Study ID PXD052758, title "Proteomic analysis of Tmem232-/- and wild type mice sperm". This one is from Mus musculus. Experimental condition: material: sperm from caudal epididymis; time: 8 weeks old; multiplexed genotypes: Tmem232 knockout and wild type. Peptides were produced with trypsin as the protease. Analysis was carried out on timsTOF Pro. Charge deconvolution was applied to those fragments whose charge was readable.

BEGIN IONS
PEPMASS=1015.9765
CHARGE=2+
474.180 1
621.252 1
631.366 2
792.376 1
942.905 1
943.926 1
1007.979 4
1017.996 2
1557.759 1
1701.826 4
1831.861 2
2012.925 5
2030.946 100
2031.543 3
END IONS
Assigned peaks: b5 (474.180), b6 (621.252), y5 (631.366), b16++ (942.905), y12 (1557.759), y14 (1701.826), precursor (2030.946)
Rank 1: EAEGSFTEYEKEIEELK
Conf.: 90%
Modifications: none; Molecular formula: C89H135N19O35; Monoisotopic mass: 2029.9368 Da; Precursor error: +0.8 ppm; Matched intensity: 86%; Bonds covered: 5 of 16; Protein match: Nuclear autoantigenic sperm protein (Nasp, Q99MD9); Observed mass: 2029.938 Da; Residues whose order the peaks leave open: E1-E3, G4-S5, T7-E12, I13-L16